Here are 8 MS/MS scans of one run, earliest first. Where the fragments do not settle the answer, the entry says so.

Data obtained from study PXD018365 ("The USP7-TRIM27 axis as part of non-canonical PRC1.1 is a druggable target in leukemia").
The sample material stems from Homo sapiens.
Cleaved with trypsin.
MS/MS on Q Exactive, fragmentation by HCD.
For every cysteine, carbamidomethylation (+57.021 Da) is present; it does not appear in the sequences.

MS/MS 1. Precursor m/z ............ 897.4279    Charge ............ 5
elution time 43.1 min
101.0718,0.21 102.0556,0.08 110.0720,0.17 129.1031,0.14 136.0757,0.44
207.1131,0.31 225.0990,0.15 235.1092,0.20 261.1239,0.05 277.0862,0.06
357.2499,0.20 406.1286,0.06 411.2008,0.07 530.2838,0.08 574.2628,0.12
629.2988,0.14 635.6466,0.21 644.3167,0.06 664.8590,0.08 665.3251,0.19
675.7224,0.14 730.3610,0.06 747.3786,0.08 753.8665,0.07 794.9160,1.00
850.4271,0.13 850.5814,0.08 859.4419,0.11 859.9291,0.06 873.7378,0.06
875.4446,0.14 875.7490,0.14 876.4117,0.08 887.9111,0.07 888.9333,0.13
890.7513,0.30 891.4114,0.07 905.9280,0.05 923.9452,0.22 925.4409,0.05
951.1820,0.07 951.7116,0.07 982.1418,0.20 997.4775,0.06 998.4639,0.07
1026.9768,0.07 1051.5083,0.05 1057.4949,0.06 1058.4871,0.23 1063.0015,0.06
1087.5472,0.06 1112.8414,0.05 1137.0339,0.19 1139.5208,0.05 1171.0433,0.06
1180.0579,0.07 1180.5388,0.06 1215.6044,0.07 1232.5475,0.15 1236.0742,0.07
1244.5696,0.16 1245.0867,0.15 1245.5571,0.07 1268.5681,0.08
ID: YAQGFLPEKLPQQDHTTTTDSEM[Oxidation]EEPYLQESKEEGAPLK at M+2
Estimated probability: 70%
Next best: YAQ[Deamidated]GFLPEKLPQQDHTTTTDSEM[Oxidation]EEPYLQESKEEGAPLK at M+1 (5%); YAQGFLPEKLPQ[Deamidated]QDHTTTTDSEM[Oxidation]EEPYLQESKEEGAPLK at M+1 (5%); YAQGFLPEKLPQQ[Deamidated]DHTTTTDSEM[Oxidation]EEPYLQESKEEGAPLK at M+1 (5%)
The 1 Da shift has two readings: isotope or deamidation.
Protein's organism: Homo sapiens; Measured neutral mass: 4482.103 Da (M+2 peak)
Fragment matches (top candidate): 357.2499 -> y3+; 1087.5472 -> y10+; 1215.6044 -> y11+; 664.8590 -> y12++; 794.9160 -> y14++; 530.2838 -> y14+++; 859.4419 -> y15++; 923.9452 -> y16++; 997.4775 -> y17++; 665.3251 -> y17+++; 235.1092 -> b2+; 1180.0579 -> b21++; 1244.5696 -> b22++; 129.1031 -> y1-H2O+; 850.4271 -> y15-H2O++; 1171.0433 -> b21-H2O++; 1236.0742 -> b22-NH3++; 207.1131 -> a2+; 261.1239 -> internal-PY; 277.0862 -> internal-EM[Oxidation]; 406.1286 -> internal-EM[Oxidation]E; 101.0718 -> immonium Q; 102.0556 -> immonium E; 110.0720 -> immonium H; 136.0757 -> immonium Y

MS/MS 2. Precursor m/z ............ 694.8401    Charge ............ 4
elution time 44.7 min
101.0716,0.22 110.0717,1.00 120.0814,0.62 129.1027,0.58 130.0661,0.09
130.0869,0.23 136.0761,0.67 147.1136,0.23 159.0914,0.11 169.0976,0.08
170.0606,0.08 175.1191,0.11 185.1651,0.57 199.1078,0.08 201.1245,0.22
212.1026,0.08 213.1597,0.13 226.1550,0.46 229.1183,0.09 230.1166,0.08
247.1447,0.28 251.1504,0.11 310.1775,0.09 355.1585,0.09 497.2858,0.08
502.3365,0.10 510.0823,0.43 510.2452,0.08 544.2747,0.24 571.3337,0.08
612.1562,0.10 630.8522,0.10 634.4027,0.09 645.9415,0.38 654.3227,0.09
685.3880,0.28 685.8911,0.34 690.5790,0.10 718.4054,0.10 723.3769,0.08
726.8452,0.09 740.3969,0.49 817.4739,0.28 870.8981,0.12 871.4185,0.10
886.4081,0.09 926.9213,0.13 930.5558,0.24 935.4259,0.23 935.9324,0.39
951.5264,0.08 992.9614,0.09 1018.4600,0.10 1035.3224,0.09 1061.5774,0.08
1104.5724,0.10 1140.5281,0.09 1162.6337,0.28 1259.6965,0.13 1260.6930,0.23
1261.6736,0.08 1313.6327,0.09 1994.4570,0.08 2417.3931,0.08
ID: VFIHPESPSTGHYWMHQPVSFYK at M+2
Estimated probability: 90%
Share of listed intensity explained: 39%; Protein's organism: Homo sapiens; Measured neutral mass: 2775.331 Da (M+2 peak)
Fragment matches: 147.1136 -> y1+; 310.1775 -> y2+; 544.2747 -> y4+; 740.3969 -> y6+; 247.1447 -> b2+; 497.2858 -> b4+; 723.3769 -> b6+; 726.8452 -> b13++; 129.1027 -> y1-H2O+; 130.0869 -> y1-NH3+; 101.0716 -> immonium Q; 110.0717 -> immonium H; 120.0814 -> immonium F; 136.0761 -> immonium Y; 159.0914 -> immonium W

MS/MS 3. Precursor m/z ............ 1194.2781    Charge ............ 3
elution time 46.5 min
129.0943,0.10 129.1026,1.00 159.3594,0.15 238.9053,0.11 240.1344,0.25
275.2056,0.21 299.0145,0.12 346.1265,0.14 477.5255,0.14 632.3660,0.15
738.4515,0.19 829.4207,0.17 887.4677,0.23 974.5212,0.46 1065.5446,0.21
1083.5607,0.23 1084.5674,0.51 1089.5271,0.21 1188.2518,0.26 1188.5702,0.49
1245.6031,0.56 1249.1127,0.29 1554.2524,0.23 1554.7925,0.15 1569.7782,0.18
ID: ESEKPLQTGLPTGLTENQSGGPLGVDSPSAELDKK at M+1
Estimated probability: 60%
Next best: another sequence or form (40%)
Measured neutral mass: 3579.812 Da (M+1 peak)
Fragment matches: 275.2056 -> y2+; 632.3660 -> y5+; 887.4677 -> y8+; 974.5212 -> y9+; 1089.5271 -> y10+; 1245.6031 -> y12+; 1569.7782 -> y16+; 1249.1127 -> y25++; 346.1265 -> b3+; 1083.5607 -> b10+; 129.1026 -> y1-H2O+; 1065.5446 -> b10-H2O+; 1188.2518 -> p-NH3+++; 1084.5674 -> b10+ 13C

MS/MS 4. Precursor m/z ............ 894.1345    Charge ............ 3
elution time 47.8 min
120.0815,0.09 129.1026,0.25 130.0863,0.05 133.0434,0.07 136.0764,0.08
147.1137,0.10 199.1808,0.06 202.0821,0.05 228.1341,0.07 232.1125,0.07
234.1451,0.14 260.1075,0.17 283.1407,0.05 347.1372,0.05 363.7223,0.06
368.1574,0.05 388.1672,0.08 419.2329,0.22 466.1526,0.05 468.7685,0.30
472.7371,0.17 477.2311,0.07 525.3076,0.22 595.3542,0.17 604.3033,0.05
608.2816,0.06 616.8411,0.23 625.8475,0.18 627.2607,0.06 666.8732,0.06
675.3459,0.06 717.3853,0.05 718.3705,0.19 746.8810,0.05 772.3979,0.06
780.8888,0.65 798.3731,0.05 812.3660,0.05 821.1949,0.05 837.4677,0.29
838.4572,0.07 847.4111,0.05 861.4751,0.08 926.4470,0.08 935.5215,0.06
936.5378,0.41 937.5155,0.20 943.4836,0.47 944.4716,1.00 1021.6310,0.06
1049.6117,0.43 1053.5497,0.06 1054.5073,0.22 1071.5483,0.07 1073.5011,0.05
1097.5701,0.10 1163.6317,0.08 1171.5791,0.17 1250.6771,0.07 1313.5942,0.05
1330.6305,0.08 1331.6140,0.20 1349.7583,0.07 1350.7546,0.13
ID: RPLLDNQVINSVCVQPELQN[Deamidated]NTK
Estimated probability: 50%
Next best: RPLLDNQVINSVCVQPELQNN[Deamidated]TK (30%); RPLLDNQVINSVCVQPELQNNTK at M+1 (10%)
Protein's organism: Homo sapiens; Measured neutral mass: 2679.382 Da
Fragment matches (top candidate): 147.1137 -> y1+; 477.2311 -> y4+; 718.3705 -> y6+; 847.4111 -> y7+; 944.4716 -> y8+; 472.7371 -> y8++; 1171.5791 -> y10+; 1331.6140 -> y11+; 595.3542 -> b5+; 837.4677 -> b7+; 419.2329 -> b7++; 936.5378 -> b8+; 468.7685 -> b8++; 1049.6117 -> b9+; 525.3076 -> b9++; 1163.6317 -> b10+; 1250.6771 -> b11+; 625.8475 -> b11++; 1349.7583 -> b12+; 129.1026 -> y1-H2O+; 130.0863 -> y1-NH3+; 926.4470 -> y8-H2O+; 1054.5073 -> y9-H2O+; 1313.5942 -> y11-H2O+; 616.8411 -> b11-H2O++; 666.8732 -> b12-NH3++; 746.8810 -> b13-NH3++; 202.0821 -> internal-NS; 228.1341 -> internal-QV; 232.1125 -> internal-VC-CO; 260.1075 -> internal-VC; 347.1372 -> internal-SVC; 388.1672 -> internal-CVQ; 133.0434 -> immonium C(cam)

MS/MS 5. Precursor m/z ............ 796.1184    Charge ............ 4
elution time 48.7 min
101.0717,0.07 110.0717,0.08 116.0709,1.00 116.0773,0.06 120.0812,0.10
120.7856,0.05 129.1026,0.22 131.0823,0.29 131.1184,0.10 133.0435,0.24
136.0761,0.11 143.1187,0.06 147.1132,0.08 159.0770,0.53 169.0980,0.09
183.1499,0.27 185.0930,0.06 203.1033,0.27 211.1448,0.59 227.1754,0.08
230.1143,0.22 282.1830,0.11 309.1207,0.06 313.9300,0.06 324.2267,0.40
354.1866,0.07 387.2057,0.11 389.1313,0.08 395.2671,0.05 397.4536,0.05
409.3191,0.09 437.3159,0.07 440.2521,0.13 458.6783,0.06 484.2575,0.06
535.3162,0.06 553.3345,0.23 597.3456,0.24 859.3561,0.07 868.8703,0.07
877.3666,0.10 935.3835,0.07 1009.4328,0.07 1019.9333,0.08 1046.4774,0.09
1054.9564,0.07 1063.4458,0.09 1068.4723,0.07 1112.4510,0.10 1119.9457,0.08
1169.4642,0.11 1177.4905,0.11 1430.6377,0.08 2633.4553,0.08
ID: SAAPLIICPMSGIDGFSGHVGNHGHSM[Oxidation]ETSP at M+2
Estimated probability: 90%
Share of listed intensity explained: 77%; Protein's organism: Homo sapiens; Measured neutral mass: 3180.444 Da (M+2 peak)
Fragment matches: 116.0709 -> y1+; 203.1033 -> y2+; 1112.4510 -> y10+; 1169.4642 -> y11+; 877.3666 -> y17++; 1019.9333 -> y20++; 1063.4458 -> y21++; 1177.4905 -> y23++; 159.0770 -> b2+; 230.1143 -> b3+; 440.2521 -> b5+; 553.3345 -> b6+; 185.0930 -> y2-H2O+; 868.8703 -> y17-NH3++; 1054.9564 -> y21-NH3++; 131.0823 -> a2+; 169.0980 -> internal-AP; 183.1499 -> internal-PL-CO; 211.1448 -> internal-PL; 227.1754 -> internal-LI; 282.1830 -> internal-APL; 324.2267 -> internal-PLI; 387.2057 -> internal-IIC; 389.1313 -> internal-CPM; 395.2671 -> internal-APLI; 437.3159 -> internal-PLII; 484.2575 -> internal-IICP; 597.3456 -> internal-PLIIC; 110.0717 -> immonium H; 120.0812 -> immonium F; 133.0435 -> immonium C(cam)

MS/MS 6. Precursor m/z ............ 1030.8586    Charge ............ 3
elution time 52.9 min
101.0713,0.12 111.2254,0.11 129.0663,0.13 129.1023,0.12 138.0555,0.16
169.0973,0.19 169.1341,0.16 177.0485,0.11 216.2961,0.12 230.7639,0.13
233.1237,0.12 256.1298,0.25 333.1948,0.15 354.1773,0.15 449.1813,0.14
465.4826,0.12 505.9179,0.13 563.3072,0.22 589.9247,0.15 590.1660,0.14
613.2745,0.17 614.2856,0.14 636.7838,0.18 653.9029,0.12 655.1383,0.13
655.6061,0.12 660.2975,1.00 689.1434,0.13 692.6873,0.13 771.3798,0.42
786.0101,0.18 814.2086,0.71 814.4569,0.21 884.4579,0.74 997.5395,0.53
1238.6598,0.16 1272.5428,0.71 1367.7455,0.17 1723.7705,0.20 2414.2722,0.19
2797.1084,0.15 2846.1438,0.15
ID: FQHTSAVILQLQPASPVPQQCVPDDWK at M+1
Estimated probability: 80%
Next best: FQHTSAVILQLQ[Deamidated]PASPVPQQCVPDDWK (10%)
The 1 Da shift has two readings: isotope or deamidation.
Protein's organism: Homo sapiens; Measured neutral mass: 3089.554 Da (M+1 peak)
Fragment matches (top candidate): 333.1948 -> y2+; 660.2975 -> y5+; 1272.5428 -> y10+; 636.7838 -> y10++; 771.3798 -> b7+; 884.4579 -> b8+; 997.5395 -> b9+; 563.3072 -> b10++; 129.1023 -> y1-H2O+; 169.0973 -> internal-PA; 256.1298 -> internal-PAS; 354.1773 -> internal-PQQ; 613.2745 -> internal-PQQCV; 101.0713 -> immonium Q

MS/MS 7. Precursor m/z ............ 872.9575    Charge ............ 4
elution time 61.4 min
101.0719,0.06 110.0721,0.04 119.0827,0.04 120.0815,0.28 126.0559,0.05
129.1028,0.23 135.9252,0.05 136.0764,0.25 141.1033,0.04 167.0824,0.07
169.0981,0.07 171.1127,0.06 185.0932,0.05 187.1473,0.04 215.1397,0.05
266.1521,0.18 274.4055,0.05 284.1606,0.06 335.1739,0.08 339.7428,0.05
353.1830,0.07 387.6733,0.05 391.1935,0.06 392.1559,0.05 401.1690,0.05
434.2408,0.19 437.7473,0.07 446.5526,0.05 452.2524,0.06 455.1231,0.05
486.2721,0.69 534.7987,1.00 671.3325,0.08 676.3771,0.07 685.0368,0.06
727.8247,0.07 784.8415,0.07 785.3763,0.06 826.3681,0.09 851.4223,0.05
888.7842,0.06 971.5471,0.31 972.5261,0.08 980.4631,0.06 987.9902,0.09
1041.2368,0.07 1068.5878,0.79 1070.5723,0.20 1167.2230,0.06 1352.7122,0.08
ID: AESVANVNANTPSSELVALTPAPSVPPPTLAMVSR at M+1
Estimated probability: 30%
Next best: AESVANVNAN[Deamidated]TPSSELVALTPAPSVPPPTLAMVSR (25%); another sequence or form (45%)
The 1 Da shift has two readings: isotope or deamidation.
Measured neutral mass: 3487.801 Da (M+1 peak)
Fragment matches (top candidate): 676.3771 -> y6+; 437.7473 -> y8++; 971.5471 -> y9+; 486.2721 -> y9++; 1068.5878 -> y10+; 534.7987 -> y10++; 671.3325 -> b7+; 785.3763 -> b8+; 141.1033 -> internal-PA-CO; 167.0824 -> internal-PS-H2O; 169.0981 -> internal-PA; 171.1127 -> internal-VA; 185.0932 -> internal-PS; 215.1397 -> internal-LT; 266.1521 -> internal-PAP; 284.1606 -> internal-PSV; 353.1830 -> internal-PAPS; 401.1690 -> internal-PSSE; 452.2524 -> internal-PAPSV

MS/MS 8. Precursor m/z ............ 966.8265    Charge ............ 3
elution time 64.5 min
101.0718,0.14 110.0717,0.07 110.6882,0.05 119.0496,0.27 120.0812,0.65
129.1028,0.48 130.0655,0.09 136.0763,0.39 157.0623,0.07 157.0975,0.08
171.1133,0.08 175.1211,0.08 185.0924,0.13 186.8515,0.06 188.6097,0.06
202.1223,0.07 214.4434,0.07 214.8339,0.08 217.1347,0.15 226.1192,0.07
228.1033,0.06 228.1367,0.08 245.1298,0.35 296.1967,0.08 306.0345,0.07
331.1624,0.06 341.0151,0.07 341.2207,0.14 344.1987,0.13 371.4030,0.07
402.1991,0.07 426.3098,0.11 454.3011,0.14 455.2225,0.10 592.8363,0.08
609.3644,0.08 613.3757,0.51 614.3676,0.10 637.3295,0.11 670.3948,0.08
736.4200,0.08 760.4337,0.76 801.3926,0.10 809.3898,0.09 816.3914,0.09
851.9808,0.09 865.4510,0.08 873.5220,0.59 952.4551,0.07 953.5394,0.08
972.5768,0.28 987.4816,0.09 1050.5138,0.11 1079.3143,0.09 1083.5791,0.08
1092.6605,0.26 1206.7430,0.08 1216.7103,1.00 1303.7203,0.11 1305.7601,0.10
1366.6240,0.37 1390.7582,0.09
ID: TTQAAGGNVTSCLGSTSSPFVIFPEIVR at M+2
Estimated probability: 85%
Next best: another sequence or form (15%)
Share of listed intensity explained: 51%; Protein's organism: Homo sapiens; Measured neutral mass: 2897.458 Da (M+2 peak)
Fragment matches: 175.1211 -> y1+; 613.3757 -> y5+; 760.4337 -> y6+; 873.5220 -> y7+; 972.5768 -> y8+; 1216.7103 -> y10+; 1303.7203 -> y11+; 1390.7582 -> y12+; 331.1624 -> b3+; 402.1991 -> b4+; 185.0924 -> b2-H2O+; 455.2225 -> b5-H2O+; 171.1133 -> internal-LG; 217.1347 -> internal-PF-CO; 245.1298 -> internal-PF; 344.1987 -> internal-PFV; 101.0718 -> immonium Q; 120.0812 -> immonium F